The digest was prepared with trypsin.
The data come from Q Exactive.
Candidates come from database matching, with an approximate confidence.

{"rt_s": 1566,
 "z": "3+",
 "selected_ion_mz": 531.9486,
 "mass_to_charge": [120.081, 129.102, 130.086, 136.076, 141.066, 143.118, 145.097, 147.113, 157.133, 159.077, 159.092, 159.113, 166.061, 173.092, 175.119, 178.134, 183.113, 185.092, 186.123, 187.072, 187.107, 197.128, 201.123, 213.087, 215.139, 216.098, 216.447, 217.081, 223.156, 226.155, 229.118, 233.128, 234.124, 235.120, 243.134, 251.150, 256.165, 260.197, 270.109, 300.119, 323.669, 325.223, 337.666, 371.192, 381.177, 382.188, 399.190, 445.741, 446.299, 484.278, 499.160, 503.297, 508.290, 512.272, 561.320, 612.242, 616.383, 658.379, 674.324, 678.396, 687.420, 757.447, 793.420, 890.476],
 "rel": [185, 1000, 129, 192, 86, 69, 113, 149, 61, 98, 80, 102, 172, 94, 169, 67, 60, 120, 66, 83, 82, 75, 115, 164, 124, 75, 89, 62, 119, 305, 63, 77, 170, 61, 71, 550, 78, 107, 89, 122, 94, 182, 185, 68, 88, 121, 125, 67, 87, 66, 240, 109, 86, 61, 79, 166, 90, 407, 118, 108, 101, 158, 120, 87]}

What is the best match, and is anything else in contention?
- LHMDDPKVPDSVLK | secure

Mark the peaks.
147.113 → y1
260.197 → y2
446.299 → y4
561.320 → y5
658.379 → y6
757.447 → y7
251.150 → b2
382.188 → b3
612.242 → b5
129.102 → y1-H2O
130.086 → y1-NH3
215.139 → y4-NH3 2+
223.156 → a2
300.119 → int(PDS)
325.223 → int(PKV)
399.190 → int(VPDS)
499.160 → int(HMDD)
512.272 → int(PDSVL)

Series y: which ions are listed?
y1, y2, y4, y5, y6 and y7.

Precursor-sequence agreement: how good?
Theoretical m/z = 531.9484, thus error = +0.5 ppm.

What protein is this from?
Translocation protein-like protein sec66 (AA0117_g8604, A0A177DR91, Alternaria alternata), residues 61 to 74.

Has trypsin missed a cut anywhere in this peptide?
Yes: after K7 (1 in all).